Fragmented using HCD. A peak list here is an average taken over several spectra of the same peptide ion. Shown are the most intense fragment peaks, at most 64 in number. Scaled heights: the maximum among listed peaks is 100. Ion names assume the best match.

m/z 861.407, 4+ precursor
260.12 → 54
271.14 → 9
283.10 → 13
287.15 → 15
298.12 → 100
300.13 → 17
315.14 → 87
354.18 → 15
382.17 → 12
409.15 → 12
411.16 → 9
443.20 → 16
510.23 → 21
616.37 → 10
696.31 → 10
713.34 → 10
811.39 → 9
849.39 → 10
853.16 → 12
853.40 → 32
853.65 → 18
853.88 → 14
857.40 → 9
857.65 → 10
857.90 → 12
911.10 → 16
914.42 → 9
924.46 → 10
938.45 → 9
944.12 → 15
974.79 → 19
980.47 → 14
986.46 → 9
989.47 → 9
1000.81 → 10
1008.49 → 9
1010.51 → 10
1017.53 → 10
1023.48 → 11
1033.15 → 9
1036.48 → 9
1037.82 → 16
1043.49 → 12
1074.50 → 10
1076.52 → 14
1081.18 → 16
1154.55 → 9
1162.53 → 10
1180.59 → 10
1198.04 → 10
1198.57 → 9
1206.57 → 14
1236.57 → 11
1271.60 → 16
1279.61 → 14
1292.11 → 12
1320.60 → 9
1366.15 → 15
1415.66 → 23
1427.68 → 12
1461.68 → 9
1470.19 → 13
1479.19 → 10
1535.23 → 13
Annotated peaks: 298.12 b2-NH3 | 315.14 b2 | 260.12 y3 | 300.13 int. QGN | 443.20 b3 | 287.15 a2 | 1292.11 y23(2+) | 1043.49 y28(3+) | 1000.81 y27(3+) | 696.31 b6-NH3 | 713.34 b6 | 271.14 int. GNV
Call: WQQGNVFSC(+57.02)SVMHEALHNHYTQKSLSLSPG [weak]